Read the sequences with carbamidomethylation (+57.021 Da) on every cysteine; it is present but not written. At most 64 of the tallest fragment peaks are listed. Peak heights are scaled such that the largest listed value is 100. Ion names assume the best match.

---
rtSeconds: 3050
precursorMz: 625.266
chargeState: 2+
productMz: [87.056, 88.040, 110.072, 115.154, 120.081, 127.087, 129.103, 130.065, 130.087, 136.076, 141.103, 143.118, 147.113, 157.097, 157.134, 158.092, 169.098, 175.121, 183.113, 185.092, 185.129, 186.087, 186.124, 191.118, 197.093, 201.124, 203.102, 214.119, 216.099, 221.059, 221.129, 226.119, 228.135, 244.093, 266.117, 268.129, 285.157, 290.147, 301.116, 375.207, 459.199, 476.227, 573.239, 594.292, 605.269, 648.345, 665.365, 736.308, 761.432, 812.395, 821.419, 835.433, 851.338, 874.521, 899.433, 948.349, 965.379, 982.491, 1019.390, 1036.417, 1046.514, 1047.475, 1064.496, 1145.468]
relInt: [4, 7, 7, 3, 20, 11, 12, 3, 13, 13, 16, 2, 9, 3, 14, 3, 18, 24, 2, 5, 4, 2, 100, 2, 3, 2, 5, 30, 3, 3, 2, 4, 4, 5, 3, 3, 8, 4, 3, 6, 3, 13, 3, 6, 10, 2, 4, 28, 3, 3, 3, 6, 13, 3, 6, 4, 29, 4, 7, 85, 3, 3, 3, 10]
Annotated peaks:
y1 +R	175.121
y2 +D	290.147
y3 +W	476.227
y4 +E	605.269
y5 +M	736.308
y6 +D	851.338
y7 +N	965.379
y8 +A	1036.417
b2 +NV	214.119
b3 +A	285.157
y1-NH3	158.092
y3-NH3	459.199
y7-NH3	948.349
y8-NH3	1019.390
b2-NH3	197.093
b3-NH3	268.129
a1	87.056
a2	186.124
internal AN	186.087
internal AND	301.116
imm(D)	88.040
Sequence: NVANDMEWDR [99%]
Matched intensity: 60%
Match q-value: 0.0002
From protein: Putative histidinol-phosphate aminotransferase (PBR_1274, D8DTM3)
Residues: 254-263
Species: Segatella baroniae
Residues the ladder does not order: N1-V2

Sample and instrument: This one is from Segatella baroniae B14. The sample: strain: B14; material: cells; medium: M2-B. Cleavage enzyme: trypsin. Note that the data were acquired on Q Exactive HF with HCD fragmentation.